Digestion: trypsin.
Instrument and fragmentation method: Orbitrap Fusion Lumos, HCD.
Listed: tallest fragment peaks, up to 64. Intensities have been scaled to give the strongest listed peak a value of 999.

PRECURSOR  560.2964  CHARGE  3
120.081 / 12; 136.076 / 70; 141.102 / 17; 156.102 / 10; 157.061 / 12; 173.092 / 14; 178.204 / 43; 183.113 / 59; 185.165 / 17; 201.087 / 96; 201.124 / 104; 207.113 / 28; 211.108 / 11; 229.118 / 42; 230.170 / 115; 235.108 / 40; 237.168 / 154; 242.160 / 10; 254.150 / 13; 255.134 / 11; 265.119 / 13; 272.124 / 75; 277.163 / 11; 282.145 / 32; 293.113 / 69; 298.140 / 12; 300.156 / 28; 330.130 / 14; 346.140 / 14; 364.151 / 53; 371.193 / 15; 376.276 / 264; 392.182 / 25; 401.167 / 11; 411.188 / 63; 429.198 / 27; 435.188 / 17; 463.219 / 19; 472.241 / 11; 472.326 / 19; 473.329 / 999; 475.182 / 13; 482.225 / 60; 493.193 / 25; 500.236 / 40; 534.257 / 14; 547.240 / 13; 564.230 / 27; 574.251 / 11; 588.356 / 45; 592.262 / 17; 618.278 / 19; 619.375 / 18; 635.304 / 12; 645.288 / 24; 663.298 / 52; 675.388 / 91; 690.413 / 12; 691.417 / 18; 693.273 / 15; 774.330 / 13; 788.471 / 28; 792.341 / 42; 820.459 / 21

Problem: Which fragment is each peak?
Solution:
- y1 +K[TMT6plex], 376.276
- y2 +P, 473.329
- y2++, 237.168
- y3 +D, 588.356
- y4 +S, 675.388
- y5 +L, 788.471
- b2 +EV, 229.118
- b3 +A, 300.156
- b4 +E, 429.198
- b5 +A, 500.236
- b6 +Y, 663.298
- b7 +E, 792.341
- b2-H2O, 211.108
- b3-H2O, 282.145
- b4-H2O, 411.188
- b5-H2O, 482.225
- b6-H2O, 645.288
- b7-H2O, 774.330
- a2, 201.124
- a5, 472.241
- a6, 635.304
- int. AE-CO, 173.092
- int. AE, 201.087
- int. AY-CO, 207.113
- int. AY, 235.108
- int. YE-CO, 265.119
- int. AEA, 272.124
- int. YE, 293.113
- int. EAY-H2O, 346.140
- int. EAY, 364.151
- int. VAEA, 371.193
- int. YEV, 392.182
- int. AEAY, 435.188
- int. AYEV, 463.219
- int. EAYE, 493.193
- Y immonium, 136.076
- cleaved tag, 230.170

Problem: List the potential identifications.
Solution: EVAEAYEVLSDPK[TMT6plex]
How sure: 99%

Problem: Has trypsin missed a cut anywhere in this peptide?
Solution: None were missed.

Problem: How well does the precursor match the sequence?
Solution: The error is +0.6 ppm relative to the theoretical m/z of 560.2961.

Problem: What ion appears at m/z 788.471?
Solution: At m/z 788.471: y5, corresponding to the last 5 residues (LSDPK), charge 1+.

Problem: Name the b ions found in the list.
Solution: b2, b3, b4, b5, b6 and b7.